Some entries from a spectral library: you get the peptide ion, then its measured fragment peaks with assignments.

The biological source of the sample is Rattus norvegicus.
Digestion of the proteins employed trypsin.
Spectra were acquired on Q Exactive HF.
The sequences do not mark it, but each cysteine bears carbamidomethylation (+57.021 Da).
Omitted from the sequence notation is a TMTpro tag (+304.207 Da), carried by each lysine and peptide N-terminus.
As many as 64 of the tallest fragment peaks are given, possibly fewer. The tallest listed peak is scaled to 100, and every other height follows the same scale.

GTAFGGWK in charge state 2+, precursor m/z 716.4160
1275.702; 100
1431.824; 75 = prec+
1270.685; 54
451.320; 21 = y1+
751.442; 18 = y4+
230.170; 17
617.438; 15
305.214; 12 = intact tag
681.389; 12 = b4+
534.321; 11 = b3+
795.432; 11 = b6+
898.510; 10 = y5+
323.225; 10
418.299; 10
110.071; 9
1258.694; 9
981.510; 8 = b7+
953.517; 7 = a7+
463.283; 7 = b2+
1127.616; 7
694.420; 7 = y3+
1202.661; 7
637.400; 7 = y2+
233.180; 7
136.076; 7
518.370; 6
738.412; 6 = b5+
362.236; 6 = b1+
120.081; 5 = immonium F
653.394; 5 = a4+
1252.673; 5
969.549; 5 = y6+
388.288; 4
1199.651; 4
999.520; 4
440.282; 4
784.375; 4
232.177; 4
1070.594; 4 = y7+
506.325; 4 = a3+
517.366; 3
390.304; 3
616.434; 3
175.119; 3
707.410; 3 = prec-H2O++
970.483; 2
1047.537; 2
348.256; 2
883.446; 2
743.391; 2
580.361; 2
216.098; 2
159.092; 2 = immonium W
173.150; 2
435.288; 2 = a2+
807.392; 2
179.169; 2
450.318; 2
596.323; 2
1441.675; 1
688.511; 1
967.473; 1
1085.503; 1
175.156; 1
How sure: very high

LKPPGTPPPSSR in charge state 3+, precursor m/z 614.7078
1685.984; 100
992.515; 82 = y10+
1842.107; 75 = prec+
289.162; 59
1681.971; 43
640.341; 37 = y6+
850.600; 31 = b2+
1531.870; 26
598.258; 25
1520.834; 21
895.462; 20 = y9+
1202.774; 18 = b6+
175.119; 18 = y1+
418.298; 16 = b1+
1424.818; 16 = y11+
695.481; 13
974.497; 13 = y10-H2O+
305.214; 12 = intact tag
690.464; 12
1527.858; 10
388.288; 9
1667.968; 9
230.170; 9
623.314; 9 = y6-NH3+
272.135; 8
323.225; 8
1513.849; 7
822.604; 7 = a2+
543.288; 7 = y5+
1612.945; 6
1047.656; 6
798.409; 6 = y8+
390.303; 6 = a1+
1269.700; 6
1641.957; 6
581.231; 6
948.489; 6
1710.969; 5
1184.765; 5 = b6-H2O+
1456.823; 5
1663.956; 5
1549.834; 5
1824.097; 5
1101.726; 5 = b5+
597.273; 5
1529.864; 5
694.478; 4
212.103; 4
1503.815; 4
1158.742; 4
1560.867; 4
526.261; 4 = y5-NH3+
689.464; 4
693.475; 4
327.129; 4
1537.902; 4
1174.779; 4 = a6+
602.304; 4
741.389; 4 = y7+
547.367; 4
580.308; 4
441.173; 4
446.235; 4 = y4+
110.071; 3
How sure: very high